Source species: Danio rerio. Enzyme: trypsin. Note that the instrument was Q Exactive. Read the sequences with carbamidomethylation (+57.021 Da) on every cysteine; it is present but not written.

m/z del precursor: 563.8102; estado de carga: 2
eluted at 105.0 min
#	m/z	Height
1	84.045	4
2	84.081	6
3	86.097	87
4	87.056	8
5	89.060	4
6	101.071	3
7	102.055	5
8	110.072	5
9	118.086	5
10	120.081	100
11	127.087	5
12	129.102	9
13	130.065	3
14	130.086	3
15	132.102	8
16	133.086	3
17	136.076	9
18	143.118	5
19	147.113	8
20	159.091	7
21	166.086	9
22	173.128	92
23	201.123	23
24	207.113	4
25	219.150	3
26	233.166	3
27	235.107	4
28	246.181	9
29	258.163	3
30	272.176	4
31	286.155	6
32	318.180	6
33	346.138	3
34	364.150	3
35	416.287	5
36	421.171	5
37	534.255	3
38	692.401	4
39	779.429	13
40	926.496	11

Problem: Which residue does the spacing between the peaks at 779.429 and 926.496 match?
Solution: The step is 147.067; phenylalanine (F) has residue mass 147.068 and matches it.

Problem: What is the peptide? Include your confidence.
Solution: SLFSEFGIVK, 99%

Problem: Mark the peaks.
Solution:
- y1, 147.113
- y2, 246.181
- y4, 416.287
- y6, 692.401
- y7, 779.429
- y8, 926.496
- b2, 201.123
- y1-H2O, 129.102
- y1-NH3, 130.086
- a2, 173.128
- internal-FS-CO, 207.113
- internal-FS, 235.107
- internal-FGI, 318.180
- internal-FSE-H2O, 346.138
- internal-FSE, 364.150
- internal-SEFG, 421.171
- imm(E-H2O), 84.045
- imm(K-NH3), 84.081
- imm(L/I), 86.097
- imm(E), 102.055
- imm(F), 120.081

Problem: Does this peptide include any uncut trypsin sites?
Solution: No.